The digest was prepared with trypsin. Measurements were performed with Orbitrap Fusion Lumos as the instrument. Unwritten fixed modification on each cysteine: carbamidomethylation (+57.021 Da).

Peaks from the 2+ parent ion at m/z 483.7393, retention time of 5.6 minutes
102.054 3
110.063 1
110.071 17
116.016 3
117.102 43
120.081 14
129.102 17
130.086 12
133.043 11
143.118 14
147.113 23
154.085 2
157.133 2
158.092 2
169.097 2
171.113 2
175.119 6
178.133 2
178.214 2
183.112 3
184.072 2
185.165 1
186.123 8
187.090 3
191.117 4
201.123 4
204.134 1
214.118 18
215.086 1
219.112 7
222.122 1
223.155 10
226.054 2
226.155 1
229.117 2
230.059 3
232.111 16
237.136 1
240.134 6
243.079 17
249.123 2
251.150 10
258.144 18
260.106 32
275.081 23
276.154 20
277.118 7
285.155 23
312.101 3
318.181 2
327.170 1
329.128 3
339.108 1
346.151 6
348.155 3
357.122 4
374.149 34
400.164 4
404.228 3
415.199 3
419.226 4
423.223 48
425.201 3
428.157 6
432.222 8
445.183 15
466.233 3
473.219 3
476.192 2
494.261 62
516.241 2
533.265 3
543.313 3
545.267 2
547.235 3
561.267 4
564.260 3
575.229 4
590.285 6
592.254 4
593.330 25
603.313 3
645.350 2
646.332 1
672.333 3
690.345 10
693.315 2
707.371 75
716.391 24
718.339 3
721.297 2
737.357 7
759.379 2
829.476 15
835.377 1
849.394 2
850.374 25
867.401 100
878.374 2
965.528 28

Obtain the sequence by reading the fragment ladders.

The precursor ion (m/z 483.7393, charge 2+) has a neutral mass of 965.464 Da.

Reading the y ions from the C-terminus, with water plus a proton (19.018) as the start:
y1 147.113: +128.095 = K
y2 276.154: +129.041 = E
y3 423.223: +147.069 = F
y4 494.261: +71.038 = A
y5 593.330: +99.069 = V
y6 707.371: +114.041 = N
y7 867.401: +160.030 = C(+57.02)
End of the y ladder to MH+: 99.07 = V

The b series is read from the N-terminus and starts from a proton (1.007):
b2 260.106: +259.099 = a gap, perhaps C(+57.02) + V, or M + Q
b3 374.149: +114.043 = N
b4 473.219: +99.070 = V

VCNVAFEK matches; calculated mass 965.464 Da.

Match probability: 99%
Assigned peaks: y1 +K at 147.113, y2 +E at 276.154, y3 +F at 423.223, y4 +A at 494.261, y5 +V at 593.330, y6 +N at 707.371, y7 +C at 867.401, b2 +VC at 260.106, b3 +N at 374.149, b4 +V at 473.219, y1-18 at 129.102, y1-17 at 130.086, y2-18 at 258.144, y6-17 at 690.345, y7-18 at 849.394, y7-17 at 850.374, y7-18^2 at 425.201, b3-17 at 357.122, a2 at 232.111, a3 at 346.151, int. VA-28 at 143.118, int. VA at 171.113, int. NV-28 at 186.123, int. AF-28 at 191.117, int. NV at 214.118, int. AF at 219.112, int. FE-28 at 249.123, int. CN at 275.081, int. FE at 277.118, int. NVA at 285.155, int. VAF at 318.181, int. AFE at 348.155, int. NVAF at 432.222, int. CNVA at 445.183, E immonium at 102.054, F immonium at 120.081, C(cam) immonium at 133.043